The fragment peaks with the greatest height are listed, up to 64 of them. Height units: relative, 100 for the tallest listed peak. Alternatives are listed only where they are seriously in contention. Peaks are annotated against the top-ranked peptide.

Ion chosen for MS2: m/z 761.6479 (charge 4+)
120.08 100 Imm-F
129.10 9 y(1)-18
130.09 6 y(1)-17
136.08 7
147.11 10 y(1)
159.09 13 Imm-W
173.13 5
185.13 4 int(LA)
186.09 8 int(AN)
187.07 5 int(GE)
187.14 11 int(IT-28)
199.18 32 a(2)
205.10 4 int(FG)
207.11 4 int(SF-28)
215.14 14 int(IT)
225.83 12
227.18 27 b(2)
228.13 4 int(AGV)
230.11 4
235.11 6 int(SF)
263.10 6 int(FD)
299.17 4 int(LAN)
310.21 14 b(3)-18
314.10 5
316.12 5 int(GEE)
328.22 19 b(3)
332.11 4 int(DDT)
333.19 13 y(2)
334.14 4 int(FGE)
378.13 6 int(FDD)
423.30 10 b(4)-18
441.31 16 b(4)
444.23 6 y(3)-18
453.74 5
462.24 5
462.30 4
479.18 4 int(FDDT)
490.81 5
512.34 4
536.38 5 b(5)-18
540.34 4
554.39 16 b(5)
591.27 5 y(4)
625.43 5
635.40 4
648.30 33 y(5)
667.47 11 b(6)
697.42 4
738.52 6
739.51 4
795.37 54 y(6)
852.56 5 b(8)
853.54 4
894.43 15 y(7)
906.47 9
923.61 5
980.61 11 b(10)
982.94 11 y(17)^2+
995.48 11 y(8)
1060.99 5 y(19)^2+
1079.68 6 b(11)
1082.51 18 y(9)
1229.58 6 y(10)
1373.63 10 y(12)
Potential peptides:
1) IITLLLANAGVFDDTLGSFSTVFGEEWK (99%)
Mods: none
Chemical formula: C142H215N31O43
Mass error: +1.1 ppm
Explained intensity: 86%
Cleavages seen: 19 of 27
Protein's organism: Homo sapiens
Measured neutral mass: 3042.562 Da
Order not fixed by the main ion series: A7-N8, F12-L16, G17-S18

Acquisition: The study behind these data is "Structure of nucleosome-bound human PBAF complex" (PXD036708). Species sampled: Homo sapiens. Sample details: strain: Expi293F; material: purified recombinant PBAF complex bound to acetylated nucleosome; treatment: DSS cross-linking with ADP-BeF3. The protease used was trypsin. The fragmentation method was HCD, and the measurements were made on Q Exactive.